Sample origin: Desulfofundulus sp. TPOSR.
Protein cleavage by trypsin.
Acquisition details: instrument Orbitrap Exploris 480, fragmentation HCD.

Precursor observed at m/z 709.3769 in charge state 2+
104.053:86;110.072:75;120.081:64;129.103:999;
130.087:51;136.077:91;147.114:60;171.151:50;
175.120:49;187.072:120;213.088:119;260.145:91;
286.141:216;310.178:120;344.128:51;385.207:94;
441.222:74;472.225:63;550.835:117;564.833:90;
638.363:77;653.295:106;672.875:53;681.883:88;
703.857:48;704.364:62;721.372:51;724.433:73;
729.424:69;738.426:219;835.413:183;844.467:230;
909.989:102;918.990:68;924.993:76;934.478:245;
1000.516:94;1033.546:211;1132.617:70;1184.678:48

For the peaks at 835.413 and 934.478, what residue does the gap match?
The spacing of 99.065 matches valine (V), whose residue mass is 99.068.

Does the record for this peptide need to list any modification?
Nope.

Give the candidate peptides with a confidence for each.
GEVVVVNENFGVR
Reliability: 0.99

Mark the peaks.
- immonium F, 120.081
- y1, 175.120
- b2, 187.072
- b3, 286.141
- b4, 385.207
- y6, 721.372
- y7, 835.413
- y8, 934.478
- y9, 1033.546
- y10, 1132.617